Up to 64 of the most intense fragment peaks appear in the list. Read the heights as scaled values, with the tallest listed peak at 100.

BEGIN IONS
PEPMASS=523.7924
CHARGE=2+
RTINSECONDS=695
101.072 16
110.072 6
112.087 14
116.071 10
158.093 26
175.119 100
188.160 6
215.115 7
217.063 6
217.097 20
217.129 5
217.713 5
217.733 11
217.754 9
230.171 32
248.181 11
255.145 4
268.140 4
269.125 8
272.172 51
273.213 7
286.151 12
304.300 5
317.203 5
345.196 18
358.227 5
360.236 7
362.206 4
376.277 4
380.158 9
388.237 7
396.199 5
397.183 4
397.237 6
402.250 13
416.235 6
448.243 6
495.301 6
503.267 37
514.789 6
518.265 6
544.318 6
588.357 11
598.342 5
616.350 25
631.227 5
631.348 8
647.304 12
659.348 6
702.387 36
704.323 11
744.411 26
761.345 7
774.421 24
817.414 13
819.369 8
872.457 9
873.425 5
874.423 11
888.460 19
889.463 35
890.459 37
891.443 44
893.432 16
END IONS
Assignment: [+229.1629]-DASLQQR - very high, 98%
Chemical formula: C40[13C]4H76N13[15N]O15; Calculated monoisotopic mass: 1045.5719 Da; Precursor mass error: -1.6 ppm; Matched intensity: 45%; Precursor neutral mass: 1045.570 Da
Assignments: immonium Q at 101.072, immonium R-NH3 at 112.087, y1-NH3 at 158.093, y1 at 175.119, whole tag at 230.171, y2-NH3 at 286.151, a1 at 317.203, b1 at 345.196, a2 at 388.237, b2 at 416.235, b3 at 503.267, p-H2O(2+) at 514.789, y4 at 544.318, a4 at 588.357, b4-H2O at 598.342, b4 at 616.350, y5 at 631.348, y6 at 702.387, b5 at 744.411, b6 at 872.457
Apparently also in the isolation window: [+229.1629]-C[+57.0215]QEGLGR/2 at m/z 524.77, with b3 at 647.304, y6 at 659.348, b4 at 704.323, b6 at 874.423

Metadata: The sample under study is from Rattus norvegicus. Recorded for this sample: material: adenohypophysis; multiplexed conditions: negative control and GnRH (gonadorelin) treated. Enzyme: trypsin. Fragmentation was carried out by HCD, with Q Exactive HF as the instrument.